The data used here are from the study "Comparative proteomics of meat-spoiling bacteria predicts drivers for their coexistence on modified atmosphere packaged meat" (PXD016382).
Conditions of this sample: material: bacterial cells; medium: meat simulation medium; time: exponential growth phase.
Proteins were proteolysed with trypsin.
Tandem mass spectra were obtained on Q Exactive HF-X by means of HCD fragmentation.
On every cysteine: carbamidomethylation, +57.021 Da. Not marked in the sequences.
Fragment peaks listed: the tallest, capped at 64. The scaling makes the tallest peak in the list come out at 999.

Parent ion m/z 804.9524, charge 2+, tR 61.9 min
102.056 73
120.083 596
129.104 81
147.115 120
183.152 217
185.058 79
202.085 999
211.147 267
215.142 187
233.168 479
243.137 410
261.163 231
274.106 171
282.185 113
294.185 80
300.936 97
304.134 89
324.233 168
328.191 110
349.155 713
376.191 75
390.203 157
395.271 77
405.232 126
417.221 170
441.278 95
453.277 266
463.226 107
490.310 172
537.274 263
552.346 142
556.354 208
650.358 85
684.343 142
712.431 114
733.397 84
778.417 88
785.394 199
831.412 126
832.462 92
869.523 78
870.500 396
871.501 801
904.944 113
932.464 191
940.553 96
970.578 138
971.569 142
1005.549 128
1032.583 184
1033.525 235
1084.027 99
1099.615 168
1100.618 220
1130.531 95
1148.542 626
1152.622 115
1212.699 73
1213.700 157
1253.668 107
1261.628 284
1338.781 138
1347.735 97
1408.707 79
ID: LELTFNIQLQDFK - strong
Elemental formula: C75H117N17O22; Precursor mass error: +21.3 ppm; Bonds covered: 9 of 12; Precursor neutral mass: 1607.890 Da
Identified fragments: y1 147.115 | y2 294.185 | y4 537.274 | y5 650.358 | y6 778.417 | y8 1005.549 | y9 1152.622 | y10 1253.668 | b2 243.137 | y1-H2O 129.104 | a2 215.142 | imm(E) 102.056 | imm(F) 120.083
Further peaks fit a co-eluting peptide: FLSDISLVDQPFVK, charge 2, m/z 804.45; its peaks: b2 261.163 | b4 463.226 | y4 490.310 | y6 733.397 | y7 832.462 | y9 1032.583 | y12 1347.735